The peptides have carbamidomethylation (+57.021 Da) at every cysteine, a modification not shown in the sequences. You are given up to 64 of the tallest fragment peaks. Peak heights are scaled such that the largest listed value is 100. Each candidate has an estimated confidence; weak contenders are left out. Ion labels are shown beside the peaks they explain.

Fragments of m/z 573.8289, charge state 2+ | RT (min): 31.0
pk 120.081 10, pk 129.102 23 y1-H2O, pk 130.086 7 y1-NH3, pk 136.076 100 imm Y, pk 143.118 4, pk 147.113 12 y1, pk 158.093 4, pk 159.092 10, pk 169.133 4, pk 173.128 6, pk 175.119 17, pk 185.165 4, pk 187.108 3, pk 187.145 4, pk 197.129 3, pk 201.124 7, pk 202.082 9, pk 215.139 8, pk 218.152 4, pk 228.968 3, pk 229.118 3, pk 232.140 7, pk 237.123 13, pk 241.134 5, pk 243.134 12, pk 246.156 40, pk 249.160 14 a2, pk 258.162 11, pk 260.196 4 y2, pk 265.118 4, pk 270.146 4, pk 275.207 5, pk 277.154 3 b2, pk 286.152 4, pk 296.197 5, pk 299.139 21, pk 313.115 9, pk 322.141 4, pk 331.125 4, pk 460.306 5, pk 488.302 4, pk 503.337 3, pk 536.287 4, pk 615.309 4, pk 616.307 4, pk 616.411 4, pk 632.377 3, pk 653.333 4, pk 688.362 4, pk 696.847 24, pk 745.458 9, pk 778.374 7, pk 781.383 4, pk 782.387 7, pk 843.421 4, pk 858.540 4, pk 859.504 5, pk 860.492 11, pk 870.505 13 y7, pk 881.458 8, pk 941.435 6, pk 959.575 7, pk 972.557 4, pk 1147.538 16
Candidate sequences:
* YILDREPIK	90%
Chemical formula: C53H87N13O15
Theoretical neutral mass: 1145.6445 Da
Bonds covered: 3 of 8
Measured neutral mass: 1145.643 Da
Order not shown by the fragments: Y1-I2, L3-P7

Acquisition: Conditions of this sample: organism: Metallosphaera javensis; material: whole cells; treatment: none (host monoculture). Cleaved with trypsin. How were the spectra acquired? On Orbitrap Exploris 480, using HCD.